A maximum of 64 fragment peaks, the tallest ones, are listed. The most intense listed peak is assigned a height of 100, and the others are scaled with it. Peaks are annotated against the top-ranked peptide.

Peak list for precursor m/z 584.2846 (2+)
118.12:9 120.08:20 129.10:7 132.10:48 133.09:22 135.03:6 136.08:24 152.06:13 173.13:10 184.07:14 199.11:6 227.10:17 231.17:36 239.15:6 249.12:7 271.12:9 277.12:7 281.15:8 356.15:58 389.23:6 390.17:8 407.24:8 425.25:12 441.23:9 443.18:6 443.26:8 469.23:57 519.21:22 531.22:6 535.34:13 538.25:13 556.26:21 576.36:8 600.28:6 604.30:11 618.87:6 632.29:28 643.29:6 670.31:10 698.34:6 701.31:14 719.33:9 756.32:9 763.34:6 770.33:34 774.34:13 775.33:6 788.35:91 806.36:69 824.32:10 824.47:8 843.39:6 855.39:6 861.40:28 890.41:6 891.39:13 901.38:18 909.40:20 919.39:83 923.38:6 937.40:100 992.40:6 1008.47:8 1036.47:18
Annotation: 132.10 = y1 +L; 231.17 = y2 +V; 390.17 = b3 +YPE; 519.21 = b4 +E; 632.29 = b5 +I; 719.33 = b6 +S; 806.36 = b7 +S; 937.40 = b8 +M; 1036.47 = b9 +V; 701.31 = b6-H2O; 788.35 = b7-H2O; 919.39 = b8-H2O; 604.30 = a5; 909.40 = a8; 1008.47 = a9; 199.11 = internal PE-CO; 227.10 = internal PE; 356.15 = internal PEE; 469.23 = internal PEEI; 556.26 = internal PEEIS; 643.29 = internal PEEISS; 136.08 = immonium Y
Best hit: YPEEISSMVL
Probability correct: 95%
Mods: none; Chemical formula: C52H82N10O18S; Monoisotopic mass: 1166.5529 Da; Error: +1.5 ppm; Share of listed intensity explained: 64%; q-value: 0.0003; Precursor neutral mass: 1166.555 Da

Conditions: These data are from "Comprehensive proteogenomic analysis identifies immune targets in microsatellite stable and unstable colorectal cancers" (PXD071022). Sample organism: Homo sapiens. Sample details: material: primary tumor tissue (rectum); clinical group: rectum adenocarcinoma; extract: HLA class I peptides (W6/32 immunoprecipitation). Protease digestion: not performed. The experiment used Orbitrap Ascend as its mass spectrometer.